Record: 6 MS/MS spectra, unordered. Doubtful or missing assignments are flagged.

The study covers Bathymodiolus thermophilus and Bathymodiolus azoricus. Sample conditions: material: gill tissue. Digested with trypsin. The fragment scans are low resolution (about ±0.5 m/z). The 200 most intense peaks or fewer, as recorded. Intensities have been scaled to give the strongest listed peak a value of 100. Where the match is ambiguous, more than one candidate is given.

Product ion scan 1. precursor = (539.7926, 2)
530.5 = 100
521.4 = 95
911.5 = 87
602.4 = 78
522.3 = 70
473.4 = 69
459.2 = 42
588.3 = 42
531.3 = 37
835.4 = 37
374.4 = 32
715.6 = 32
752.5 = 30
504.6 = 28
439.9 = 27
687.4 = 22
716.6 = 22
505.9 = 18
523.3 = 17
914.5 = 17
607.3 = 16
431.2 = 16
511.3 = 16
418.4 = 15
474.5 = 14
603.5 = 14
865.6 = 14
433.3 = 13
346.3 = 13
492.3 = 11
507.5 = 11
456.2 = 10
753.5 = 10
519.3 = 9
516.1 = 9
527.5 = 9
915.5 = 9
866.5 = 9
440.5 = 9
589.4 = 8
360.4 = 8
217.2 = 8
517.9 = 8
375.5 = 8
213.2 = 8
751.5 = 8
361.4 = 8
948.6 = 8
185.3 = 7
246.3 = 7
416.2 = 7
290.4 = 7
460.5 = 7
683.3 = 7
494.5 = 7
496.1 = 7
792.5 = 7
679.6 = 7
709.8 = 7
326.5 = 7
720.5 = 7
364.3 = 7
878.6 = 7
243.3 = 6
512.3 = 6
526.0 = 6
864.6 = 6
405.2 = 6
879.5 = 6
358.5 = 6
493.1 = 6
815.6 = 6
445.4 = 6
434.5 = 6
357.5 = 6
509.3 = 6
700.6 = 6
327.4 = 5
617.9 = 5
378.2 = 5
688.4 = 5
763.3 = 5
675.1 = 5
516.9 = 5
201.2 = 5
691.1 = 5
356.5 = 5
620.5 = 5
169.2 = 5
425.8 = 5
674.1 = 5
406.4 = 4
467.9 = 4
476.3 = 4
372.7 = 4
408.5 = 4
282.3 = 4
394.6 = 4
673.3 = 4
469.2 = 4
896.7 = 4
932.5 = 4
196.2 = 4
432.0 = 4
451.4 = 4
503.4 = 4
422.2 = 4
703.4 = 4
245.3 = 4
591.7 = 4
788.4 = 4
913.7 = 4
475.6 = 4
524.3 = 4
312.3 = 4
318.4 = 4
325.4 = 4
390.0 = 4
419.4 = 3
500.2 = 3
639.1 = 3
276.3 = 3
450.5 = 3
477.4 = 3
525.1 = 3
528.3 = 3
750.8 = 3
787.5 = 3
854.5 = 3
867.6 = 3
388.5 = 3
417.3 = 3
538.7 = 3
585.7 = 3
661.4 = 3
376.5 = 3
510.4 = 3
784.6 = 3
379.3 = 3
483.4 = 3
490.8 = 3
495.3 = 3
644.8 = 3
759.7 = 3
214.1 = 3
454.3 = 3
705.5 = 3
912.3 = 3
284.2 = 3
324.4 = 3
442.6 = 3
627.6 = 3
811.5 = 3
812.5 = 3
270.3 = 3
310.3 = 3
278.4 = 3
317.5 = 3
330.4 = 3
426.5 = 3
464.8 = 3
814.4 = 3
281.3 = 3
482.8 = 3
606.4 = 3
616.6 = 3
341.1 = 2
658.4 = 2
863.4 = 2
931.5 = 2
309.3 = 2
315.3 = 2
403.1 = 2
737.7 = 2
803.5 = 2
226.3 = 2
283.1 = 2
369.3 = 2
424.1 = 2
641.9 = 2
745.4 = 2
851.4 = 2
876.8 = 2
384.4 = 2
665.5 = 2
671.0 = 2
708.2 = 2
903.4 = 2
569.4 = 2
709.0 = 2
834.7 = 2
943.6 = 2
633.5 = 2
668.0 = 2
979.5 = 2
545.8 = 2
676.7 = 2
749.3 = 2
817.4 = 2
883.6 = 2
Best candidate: EAYLEVQVK (90%)
Precursor error: +0.0 ppm
Share of listed intensity explained: 31%
Order taken from the database: E1-A2, V8-K9
Peak identities:
ion	m/z
b2	201.2
y2	246.3
b3-18	346.3
b3	364.3
y3	374.4
y3+i	375.5
y7^2	439.9
b4-18	459.2
y4	473.4
y4+i	474.5
precursor-18^2	530.5
b5-18	588.3
b5-18+i	589.4
y5	602.4
y5+i	603.5
b5	606.4
b6-18	687.4
b6-18+i	688.4
y6	715.6
b8-18	914.5

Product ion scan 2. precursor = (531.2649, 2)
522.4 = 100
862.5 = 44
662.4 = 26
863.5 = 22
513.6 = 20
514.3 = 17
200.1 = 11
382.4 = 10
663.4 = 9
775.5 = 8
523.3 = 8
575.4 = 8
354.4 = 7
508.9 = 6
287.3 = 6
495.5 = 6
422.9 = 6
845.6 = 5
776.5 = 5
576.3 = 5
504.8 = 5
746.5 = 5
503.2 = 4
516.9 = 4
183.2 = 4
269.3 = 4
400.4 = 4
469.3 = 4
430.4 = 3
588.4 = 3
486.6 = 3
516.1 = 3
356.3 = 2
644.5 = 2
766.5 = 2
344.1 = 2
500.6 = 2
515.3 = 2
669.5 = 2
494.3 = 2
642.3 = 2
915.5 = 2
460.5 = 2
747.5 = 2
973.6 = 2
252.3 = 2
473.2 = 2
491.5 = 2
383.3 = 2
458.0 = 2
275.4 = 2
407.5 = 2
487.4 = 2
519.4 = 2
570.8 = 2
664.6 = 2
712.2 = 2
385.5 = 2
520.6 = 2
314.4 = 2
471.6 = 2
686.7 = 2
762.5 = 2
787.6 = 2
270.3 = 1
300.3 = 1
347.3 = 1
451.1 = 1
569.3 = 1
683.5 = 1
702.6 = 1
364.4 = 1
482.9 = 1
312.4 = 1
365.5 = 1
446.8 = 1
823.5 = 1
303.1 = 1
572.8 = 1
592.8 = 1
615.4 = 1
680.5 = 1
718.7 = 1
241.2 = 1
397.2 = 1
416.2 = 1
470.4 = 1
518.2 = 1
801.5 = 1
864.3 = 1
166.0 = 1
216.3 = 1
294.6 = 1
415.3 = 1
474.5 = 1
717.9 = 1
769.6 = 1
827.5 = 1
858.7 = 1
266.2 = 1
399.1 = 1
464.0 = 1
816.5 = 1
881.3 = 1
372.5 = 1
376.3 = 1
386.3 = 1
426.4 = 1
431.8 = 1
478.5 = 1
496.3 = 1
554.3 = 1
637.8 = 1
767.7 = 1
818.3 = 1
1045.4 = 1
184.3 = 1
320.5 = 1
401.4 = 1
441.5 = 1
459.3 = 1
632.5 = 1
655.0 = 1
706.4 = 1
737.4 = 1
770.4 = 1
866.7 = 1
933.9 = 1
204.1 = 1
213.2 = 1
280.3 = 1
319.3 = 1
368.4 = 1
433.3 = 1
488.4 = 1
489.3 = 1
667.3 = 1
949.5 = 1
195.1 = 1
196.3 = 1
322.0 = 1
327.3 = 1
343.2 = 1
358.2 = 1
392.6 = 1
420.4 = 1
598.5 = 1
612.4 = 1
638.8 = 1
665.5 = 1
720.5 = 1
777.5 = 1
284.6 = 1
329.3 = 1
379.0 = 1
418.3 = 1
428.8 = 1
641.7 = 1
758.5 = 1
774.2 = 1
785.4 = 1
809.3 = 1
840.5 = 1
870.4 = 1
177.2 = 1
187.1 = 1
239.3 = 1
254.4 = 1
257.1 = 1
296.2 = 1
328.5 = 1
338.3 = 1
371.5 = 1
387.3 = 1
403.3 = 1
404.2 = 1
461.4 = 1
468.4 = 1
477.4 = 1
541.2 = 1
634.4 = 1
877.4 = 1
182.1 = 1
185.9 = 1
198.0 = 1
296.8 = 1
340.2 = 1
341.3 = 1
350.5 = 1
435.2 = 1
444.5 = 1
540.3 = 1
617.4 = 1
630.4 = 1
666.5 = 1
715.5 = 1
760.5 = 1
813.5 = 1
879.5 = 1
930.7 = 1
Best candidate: AQSISGNEAGK (98%)
Precursor error: +0.3 ppm
Share of listed intensity explained: 50%
Order taken from the database: A1-Q2, G6-G10
Peak identities:
ion	m/z
b2-17	183.2
b2	200.1
b3-18	269.3
b3	287.3
b4-18	382.4
b4	400.4
b4+i	401.4
b5-18	469.3
b5-18+i	470.4
precursor-18^2	522.4
y6	575.4
y7-18	644.5
y7	662.4
y7+i	663.4
y8	775.5
y8+i	776.5
y9	862.5
y9+i	863.5
b10	915.5

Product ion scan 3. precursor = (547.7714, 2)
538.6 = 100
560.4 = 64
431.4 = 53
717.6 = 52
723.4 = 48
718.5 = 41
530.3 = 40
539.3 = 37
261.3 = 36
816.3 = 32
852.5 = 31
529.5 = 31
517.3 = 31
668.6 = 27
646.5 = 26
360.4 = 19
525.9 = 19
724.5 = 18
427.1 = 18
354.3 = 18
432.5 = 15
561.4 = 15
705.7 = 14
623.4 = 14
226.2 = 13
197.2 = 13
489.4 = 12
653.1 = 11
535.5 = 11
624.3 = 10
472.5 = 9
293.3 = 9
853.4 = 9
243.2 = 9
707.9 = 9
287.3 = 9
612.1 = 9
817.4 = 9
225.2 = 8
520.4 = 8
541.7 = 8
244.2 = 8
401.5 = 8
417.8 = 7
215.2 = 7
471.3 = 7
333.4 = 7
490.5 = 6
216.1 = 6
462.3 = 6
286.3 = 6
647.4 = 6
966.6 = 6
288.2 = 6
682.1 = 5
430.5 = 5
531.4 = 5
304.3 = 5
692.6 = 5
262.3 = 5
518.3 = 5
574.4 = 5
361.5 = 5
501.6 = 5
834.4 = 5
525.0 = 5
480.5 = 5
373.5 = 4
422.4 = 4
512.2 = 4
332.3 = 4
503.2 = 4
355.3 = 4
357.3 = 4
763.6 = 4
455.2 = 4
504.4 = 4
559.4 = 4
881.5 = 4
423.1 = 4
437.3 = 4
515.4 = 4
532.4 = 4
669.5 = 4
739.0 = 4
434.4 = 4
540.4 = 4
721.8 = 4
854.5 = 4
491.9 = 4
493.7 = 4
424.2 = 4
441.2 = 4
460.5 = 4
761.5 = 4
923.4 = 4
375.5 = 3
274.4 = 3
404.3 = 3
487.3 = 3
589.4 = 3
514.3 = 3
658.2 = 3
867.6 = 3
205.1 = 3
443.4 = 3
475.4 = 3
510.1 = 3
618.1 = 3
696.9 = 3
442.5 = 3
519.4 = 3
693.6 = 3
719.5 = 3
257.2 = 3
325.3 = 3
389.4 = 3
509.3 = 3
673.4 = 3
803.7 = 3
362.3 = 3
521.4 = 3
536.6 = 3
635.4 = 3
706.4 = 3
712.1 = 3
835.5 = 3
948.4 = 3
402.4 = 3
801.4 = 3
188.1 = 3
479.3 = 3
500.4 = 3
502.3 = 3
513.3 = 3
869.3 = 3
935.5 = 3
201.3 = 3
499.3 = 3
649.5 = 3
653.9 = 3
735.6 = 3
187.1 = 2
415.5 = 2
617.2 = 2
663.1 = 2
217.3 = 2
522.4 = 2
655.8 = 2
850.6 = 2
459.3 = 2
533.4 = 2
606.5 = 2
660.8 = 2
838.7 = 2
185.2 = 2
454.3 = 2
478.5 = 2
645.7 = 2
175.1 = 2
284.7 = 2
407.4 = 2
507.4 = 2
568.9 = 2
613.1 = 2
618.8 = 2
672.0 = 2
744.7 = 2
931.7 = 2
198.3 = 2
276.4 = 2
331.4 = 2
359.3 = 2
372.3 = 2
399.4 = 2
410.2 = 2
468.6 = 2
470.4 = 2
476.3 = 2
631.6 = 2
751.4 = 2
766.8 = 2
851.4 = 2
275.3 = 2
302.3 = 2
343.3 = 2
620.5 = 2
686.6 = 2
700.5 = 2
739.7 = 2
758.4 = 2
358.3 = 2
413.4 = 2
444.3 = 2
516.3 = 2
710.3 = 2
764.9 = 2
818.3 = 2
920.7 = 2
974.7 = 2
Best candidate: EIEYEAVNK (90%)
Precursor error: -0.8 ppm
Share of listed intensity explained: 36%
Order taken from the database: E1-I2, N8-K9
Peak identities:
ion	m/z
a2	215.2
b2-18	225.2
b2-17	226.2
b2	243.2
y2	261.3
b3-18	354.3
b3-18+i	355.3
y3	360.4
y3+i	361.5
y7^2	427.1
y4	431.4
y4+i	432.5
b4-18	517.3
b4-18+i	518.3
precursor-18^2	538.6
y5	560.4
y5+i	561.4
y6	723.4
y6+i	724.5
y7	852.5
y7+i	853.4

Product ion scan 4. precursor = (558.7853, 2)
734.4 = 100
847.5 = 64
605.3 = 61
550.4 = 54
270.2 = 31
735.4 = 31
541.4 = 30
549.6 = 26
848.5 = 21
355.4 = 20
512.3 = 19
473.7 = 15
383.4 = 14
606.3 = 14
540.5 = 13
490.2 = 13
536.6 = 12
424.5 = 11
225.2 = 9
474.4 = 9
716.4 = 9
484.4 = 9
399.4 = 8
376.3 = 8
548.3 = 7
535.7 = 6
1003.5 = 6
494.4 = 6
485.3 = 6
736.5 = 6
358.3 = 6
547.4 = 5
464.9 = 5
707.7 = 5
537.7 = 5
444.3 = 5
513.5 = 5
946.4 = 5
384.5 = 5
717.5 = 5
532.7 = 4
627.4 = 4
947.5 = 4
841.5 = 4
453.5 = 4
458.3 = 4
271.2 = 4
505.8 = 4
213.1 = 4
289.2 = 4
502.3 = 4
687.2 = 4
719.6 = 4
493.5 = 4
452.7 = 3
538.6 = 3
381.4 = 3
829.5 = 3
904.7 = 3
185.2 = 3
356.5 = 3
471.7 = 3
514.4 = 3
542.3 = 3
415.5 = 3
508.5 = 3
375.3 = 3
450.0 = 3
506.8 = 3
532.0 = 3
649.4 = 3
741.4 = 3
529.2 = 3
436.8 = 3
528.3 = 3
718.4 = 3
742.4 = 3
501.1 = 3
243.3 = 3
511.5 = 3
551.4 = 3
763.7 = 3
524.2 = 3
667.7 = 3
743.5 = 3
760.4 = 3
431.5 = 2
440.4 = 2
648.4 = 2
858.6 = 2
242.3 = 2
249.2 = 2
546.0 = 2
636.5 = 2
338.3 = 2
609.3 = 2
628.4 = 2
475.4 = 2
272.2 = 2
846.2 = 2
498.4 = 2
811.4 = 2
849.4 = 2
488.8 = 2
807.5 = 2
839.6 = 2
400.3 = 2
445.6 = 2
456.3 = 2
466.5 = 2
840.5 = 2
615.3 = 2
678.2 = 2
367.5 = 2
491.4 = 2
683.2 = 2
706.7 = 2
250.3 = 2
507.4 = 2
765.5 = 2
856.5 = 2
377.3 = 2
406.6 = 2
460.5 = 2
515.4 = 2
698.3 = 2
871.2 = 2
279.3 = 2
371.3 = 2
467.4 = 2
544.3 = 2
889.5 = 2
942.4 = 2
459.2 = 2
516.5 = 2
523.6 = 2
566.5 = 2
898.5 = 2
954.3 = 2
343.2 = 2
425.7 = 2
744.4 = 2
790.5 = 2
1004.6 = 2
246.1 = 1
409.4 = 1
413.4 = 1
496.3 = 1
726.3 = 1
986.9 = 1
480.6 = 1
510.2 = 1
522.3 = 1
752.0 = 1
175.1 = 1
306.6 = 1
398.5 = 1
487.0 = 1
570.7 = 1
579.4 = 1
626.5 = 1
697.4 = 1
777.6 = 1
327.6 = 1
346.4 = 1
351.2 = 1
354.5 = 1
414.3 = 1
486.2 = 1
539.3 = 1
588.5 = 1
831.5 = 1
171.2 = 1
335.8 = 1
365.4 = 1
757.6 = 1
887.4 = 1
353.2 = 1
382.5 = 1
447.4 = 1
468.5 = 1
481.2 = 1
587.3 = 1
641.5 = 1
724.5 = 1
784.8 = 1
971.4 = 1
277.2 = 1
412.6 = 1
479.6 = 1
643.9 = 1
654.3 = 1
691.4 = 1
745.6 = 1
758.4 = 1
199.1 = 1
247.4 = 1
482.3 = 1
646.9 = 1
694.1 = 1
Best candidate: no reliable match

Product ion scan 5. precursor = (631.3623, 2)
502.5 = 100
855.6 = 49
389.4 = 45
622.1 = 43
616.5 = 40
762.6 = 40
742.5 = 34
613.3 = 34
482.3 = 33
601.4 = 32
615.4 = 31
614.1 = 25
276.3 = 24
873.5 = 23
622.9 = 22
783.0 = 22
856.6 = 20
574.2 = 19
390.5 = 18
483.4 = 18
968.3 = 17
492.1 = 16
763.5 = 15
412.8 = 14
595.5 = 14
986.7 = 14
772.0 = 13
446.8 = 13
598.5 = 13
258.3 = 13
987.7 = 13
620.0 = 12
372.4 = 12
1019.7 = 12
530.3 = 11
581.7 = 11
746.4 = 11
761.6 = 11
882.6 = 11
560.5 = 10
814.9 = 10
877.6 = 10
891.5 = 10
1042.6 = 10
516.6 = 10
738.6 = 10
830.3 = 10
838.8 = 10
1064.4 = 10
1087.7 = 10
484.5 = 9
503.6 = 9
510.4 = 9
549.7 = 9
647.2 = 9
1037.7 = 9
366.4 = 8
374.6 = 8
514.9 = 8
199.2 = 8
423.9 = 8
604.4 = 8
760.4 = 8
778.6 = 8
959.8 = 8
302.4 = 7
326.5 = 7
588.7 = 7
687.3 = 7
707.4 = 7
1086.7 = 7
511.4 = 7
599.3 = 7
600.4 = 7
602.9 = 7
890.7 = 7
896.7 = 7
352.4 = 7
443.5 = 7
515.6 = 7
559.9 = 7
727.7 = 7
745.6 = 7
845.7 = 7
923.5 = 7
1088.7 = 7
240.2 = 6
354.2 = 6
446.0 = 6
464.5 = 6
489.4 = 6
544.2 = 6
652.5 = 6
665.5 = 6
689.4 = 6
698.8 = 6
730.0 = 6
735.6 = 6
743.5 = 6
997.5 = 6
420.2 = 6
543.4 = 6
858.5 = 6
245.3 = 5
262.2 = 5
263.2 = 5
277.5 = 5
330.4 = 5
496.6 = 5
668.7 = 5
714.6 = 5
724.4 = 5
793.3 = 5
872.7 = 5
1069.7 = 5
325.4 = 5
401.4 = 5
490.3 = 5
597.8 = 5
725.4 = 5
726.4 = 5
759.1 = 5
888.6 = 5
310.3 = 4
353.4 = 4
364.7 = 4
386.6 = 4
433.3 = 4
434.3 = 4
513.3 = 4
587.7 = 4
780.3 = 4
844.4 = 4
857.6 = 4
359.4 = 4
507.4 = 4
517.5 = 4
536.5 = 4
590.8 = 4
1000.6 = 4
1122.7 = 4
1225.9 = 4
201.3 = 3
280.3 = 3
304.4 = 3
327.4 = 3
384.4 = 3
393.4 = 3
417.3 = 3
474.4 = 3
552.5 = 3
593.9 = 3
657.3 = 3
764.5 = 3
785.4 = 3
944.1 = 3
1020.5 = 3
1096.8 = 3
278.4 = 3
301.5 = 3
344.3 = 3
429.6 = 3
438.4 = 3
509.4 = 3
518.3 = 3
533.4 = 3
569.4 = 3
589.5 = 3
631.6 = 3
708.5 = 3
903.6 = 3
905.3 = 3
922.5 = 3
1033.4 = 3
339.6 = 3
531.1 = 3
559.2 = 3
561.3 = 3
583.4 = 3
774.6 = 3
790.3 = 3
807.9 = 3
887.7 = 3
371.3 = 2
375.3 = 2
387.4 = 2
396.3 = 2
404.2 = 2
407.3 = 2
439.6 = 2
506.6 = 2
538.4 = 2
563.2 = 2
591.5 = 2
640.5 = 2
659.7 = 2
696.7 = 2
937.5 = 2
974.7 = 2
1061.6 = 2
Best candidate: ELEQFLLLTR (99%)
Precursor error: +1.8 ppm
Share of listed intensity explained: 34%
Order taken from the database: E1-L2
Peak identities:
ion	m/z
y2-18	258.3
y2	276.3
a3	344.3
b3-18	354.2
b3	372.4
y3	389.4
b4-18	482.3
y4	502.5
y4+i	503.6
y8^2	510.4
y5-17	598.5
y5	615.4
precursor-18^2	622.1
b5	647.2
b6-18	742.5
b6	760.4
y6	762.6
y6+i	763.5
b7-18	855.6
b7-18+i	856.6
b7	873.5
y7	890.7
b8	986.7
y8	1019.7
y8+i	1020.5
b9-18	1069.7
b9	1087.7
b9+i	1088.7

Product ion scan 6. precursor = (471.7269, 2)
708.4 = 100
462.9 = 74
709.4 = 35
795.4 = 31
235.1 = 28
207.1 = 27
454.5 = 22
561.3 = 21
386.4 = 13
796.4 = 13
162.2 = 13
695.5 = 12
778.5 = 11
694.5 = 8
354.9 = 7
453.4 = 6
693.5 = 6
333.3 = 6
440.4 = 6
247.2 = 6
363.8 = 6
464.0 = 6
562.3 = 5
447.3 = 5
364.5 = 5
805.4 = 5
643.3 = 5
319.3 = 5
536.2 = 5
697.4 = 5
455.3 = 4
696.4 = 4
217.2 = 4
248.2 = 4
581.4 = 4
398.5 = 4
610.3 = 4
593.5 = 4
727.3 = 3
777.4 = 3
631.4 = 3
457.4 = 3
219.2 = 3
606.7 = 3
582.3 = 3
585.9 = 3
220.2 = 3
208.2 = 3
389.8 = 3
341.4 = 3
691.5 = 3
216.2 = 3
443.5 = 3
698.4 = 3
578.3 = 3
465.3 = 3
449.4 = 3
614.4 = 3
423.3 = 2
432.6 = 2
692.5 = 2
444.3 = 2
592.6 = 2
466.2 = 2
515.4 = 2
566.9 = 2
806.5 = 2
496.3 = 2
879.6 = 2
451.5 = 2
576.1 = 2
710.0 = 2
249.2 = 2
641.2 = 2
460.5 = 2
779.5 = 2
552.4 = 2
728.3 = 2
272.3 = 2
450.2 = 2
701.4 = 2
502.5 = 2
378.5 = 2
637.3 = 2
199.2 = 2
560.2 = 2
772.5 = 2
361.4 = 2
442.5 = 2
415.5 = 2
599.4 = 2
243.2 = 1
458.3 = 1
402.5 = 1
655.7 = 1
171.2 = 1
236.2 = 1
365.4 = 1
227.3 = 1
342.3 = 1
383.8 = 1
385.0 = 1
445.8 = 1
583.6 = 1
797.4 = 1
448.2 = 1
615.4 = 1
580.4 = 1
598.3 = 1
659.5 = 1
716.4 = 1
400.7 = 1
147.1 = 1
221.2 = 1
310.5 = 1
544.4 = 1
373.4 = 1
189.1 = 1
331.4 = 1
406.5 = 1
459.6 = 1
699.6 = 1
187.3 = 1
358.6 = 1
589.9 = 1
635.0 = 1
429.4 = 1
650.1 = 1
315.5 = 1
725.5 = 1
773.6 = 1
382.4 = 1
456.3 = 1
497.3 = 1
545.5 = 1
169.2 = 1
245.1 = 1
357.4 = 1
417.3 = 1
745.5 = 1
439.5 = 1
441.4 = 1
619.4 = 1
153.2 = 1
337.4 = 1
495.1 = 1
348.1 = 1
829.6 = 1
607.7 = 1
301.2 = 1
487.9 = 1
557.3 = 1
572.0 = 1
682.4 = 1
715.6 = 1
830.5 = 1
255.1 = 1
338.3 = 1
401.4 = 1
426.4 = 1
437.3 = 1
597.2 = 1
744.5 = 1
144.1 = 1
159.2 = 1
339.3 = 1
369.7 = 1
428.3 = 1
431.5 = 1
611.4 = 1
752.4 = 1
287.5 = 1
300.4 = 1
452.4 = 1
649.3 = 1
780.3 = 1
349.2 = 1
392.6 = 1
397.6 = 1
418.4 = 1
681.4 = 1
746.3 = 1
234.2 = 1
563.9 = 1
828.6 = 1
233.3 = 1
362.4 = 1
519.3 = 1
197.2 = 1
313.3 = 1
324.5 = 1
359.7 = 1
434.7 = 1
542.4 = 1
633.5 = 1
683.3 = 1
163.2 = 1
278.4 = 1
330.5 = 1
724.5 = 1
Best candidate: FSFNNWK (95%)
Precursor error: -0.3 ppm
Share of listed intensity explained: 49%
Order taken from the database: none
Peak identities:
ion	m/z
a2	207.1
b2-18	217.2
b2	235.1
y2	333.3
y3	447.3
y3+i	448.2
precursor-18^2	462.9
b4	496.3
y4	561.3
y4+i	562.3
b5	610.3
b5+i	611.4
y5	708.4
y5+i	709.4
y6-18	777.4
y6-17 or b6-18	778.5
y6	795.4
b6	796.4
b6+i	797.4